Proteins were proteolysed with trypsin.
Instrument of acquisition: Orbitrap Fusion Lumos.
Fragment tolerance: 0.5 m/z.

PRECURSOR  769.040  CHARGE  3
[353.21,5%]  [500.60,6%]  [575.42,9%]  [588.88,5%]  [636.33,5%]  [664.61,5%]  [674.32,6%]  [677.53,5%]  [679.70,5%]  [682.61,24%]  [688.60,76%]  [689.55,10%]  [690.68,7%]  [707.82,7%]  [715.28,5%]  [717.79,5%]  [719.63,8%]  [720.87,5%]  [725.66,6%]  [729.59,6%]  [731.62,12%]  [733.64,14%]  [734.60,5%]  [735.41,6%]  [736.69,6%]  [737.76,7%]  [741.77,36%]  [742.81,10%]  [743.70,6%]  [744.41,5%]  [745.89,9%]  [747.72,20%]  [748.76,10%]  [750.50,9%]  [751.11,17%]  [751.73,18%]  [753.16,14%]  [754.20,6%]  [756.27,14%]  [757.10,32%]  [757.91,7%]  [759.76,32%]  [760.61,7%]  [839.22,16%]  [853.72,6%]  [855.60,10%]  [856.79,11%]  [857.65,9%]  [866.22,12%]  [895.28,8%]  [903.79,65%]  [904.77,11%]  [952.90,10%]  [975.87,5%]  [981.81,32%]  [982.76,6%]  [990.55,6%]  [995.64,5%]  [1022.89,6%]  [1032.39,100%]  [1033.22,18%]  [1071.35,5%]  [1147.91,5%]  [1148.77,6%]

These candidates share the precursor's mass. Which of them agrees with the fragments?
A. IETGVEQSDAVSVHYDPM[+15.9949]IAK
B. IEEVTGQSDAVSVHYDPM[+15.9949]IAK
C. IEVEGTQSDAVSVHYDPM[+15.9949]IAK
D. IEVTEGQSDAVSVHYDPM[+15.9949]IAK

Candidate A. Count the b and y ions that match: 15 for A, 11 for B, 12 for C and 12 for D.

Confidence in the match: 99%
Matched peaks:
- 575.42: y5
- 588.88: y10^2
- 688.60: y19^3
- 731.62: y13^2 or y20^3
- 757.10: b7
- 757.91: b7 isotope
- 839.22: y15^2
- 866.22: b16^2
- 903.79: y16^2
- 952.90: y17^2
- 981.81: y18^2
- 990.55: y8
- 1032.39: y19^2